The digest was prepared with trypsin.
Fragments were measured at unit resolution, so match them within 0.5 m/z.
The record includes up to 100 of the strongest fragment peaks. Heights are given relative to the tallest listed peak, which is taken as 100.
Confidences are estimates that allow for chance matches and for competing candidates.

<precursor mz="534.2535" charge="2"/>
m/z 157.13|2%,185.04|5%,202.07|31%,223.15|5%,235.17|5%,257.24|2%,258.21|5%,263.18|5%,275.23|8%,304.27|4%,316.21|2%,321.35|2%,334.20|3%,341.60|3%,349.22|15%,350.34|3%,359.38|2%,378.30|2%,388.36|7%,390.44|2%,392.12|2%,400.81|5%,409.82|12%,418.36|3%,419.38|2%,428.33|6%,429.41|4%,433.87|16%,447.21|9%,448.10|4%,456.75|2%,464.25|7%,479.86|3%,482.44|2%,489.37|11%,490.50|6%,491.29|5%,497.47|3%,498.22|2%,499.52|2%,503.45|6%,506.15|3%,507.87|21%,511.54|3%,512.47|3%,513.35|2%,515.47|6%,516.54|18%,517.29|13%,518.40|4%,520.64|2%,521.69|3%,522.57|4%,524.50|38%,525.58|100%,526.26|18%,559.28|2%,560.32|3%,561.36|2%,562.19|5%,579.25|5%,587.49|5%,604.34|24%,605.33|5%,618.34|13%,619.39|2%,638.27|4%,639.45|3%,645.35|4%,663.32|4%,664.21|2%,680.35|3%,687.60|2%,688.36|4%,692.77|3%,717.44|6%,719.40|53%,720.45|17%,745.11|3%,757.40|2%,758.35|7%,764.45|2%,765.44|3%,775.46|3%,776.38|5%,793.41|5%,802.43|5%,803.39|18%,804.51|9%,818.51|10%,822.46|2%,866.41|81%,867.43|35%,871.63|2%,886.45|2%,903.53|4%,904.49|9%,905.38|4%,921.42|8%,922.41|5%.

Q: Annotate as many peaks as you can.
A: 275.23 y2 | 388.36 y3 | 489.37 y4 | 604.34 y5 | 719.40 y6 | 866.41 y7 | 433.87 y7^2+ | 202.07 b2 | 349.22 b3 | 464.25 b4 | 579.25 b5 | 680.35 b6 | 793.41 b7 | 921.42 b8 | 257.24 y2-H2O | 258.21 y2-NH3 | 185.04 b2-NH3 | 447.21 b4-NH3 | 562.19 b5-NH3 | 663.32 b6-NH3 | 775.46 b7-H2O | 776.38 b7-NH3 | 904.49 b8-NH3 | 525.58 parent-H2O^2+ | 350.34 b3 13C | 605.33 y5 13C | 664.21 b6-NH3 13C | 720.45 y6 13C | 867.43 y7 13C | 905.38 b8-NH3 13C | 922.41 b8 13C

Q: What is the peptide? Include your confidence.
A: SNFDDTIQK (prob. 99%)

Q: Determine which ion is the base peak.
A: m/z 525.58 is due to parent-H2O^2+, that is, the whole peptide after loss of water.

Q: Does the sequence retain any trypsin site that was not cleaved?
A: Missed sites: 0.